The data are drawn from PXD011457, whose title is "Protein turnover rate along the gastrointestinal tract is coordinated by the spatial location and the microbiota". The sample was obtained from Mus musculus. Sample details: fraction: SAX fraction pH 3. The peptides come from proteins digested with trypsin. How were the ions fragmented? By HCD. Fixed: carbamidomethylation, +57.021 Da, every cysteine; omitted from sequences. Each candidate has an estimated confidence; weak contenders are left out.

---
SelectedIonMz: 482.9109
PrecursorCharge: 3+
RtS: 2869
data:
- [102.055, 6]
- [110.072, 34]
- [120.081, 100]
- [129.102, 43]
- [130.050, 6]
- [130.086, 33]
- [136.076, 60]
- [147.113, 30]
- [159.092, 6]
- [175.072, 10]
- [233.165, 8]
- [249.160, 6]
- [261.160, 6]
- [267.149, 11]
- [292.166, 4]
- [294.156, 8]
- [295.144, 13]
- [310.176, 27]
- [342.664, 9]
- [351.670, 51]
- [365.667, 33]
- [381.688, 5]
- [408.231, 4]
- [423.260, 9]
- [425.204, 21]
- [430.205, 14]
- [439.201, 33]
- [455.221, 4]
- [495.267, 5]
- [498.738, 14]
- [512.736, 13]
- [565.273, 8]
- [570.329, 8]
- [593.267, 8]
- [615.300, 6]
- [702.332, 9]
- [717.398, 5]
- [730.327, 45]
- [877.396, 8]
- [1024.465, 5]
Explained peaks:
110.072  immonium H
120.081  immonium F
129.102  y1-H2O
130.086  y1-NH3
136.076  immonium Y
147.113  y1
175.072  a2
233.165  FL-CO internal
261.160  FL internal
267.149  FF-CO internal
292.166  y2-H2O
295.144  FF internal
310.176  y2
365.667  b6++
408.231  FFL internal
423.260  y3
430.205  b4
439.201  b7++
512.736  b8++
565.273  a5
570.329  y4
593.267  b5
702.332  a6
717.398  y5
730.327  b6
877.396  b7
1024.465  b8
Proposed peptide: DSARYHFFLYK
Est. probability: 0.99
Modifications: none
Molecular formula: C70H95N17O17
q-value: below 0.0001
Organism: Mus musculus
Measured neutral mass: 1445.711 Da
Residues the ladder does not order: D1-R4